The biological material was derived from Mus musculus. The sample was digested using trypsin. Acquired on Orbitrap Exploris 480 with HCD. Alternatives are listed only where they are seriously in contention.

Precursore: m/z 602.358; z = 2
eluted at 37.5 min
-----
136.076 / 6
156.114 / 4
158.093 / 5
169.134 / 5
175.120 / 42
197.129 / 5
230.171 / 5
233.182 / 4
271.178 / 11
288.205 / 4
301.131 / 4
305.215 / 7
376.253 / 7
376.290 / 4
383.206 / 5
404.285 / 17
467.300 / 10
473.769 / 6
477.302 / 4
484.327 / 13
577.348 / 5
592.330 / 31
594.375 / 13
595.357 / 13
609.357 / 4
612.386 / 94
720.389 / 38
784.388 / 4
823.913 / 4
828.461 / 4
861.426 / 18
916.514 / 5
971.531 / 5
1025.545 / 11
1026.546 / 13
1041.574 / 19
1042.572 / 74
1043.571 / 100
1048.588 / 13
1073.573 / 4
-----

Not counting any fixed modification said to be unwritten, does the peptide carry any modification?
The answer is yes: a TMTpro tag on the N-terminus.

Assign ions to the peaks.
158.093 y1-NH3+; 169.134 int PV-CO; 175.120 y1+; 197.129 int PV; 271.178 y2-NH3+; 288.205 y2+; 305.215 whole tag; 376.253 b1+; 467.300 y4-NH3+; 477.302 b2+; 484.327 y4+; 592.330 b3+; 595.357 y5-NH3+; 612.386 y5+; 720.389 b4+; 828.461 y7+; 916.514 b6+

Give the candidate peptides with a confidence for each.
[+304.2071]-ATDQPVIR
Reliability: 99%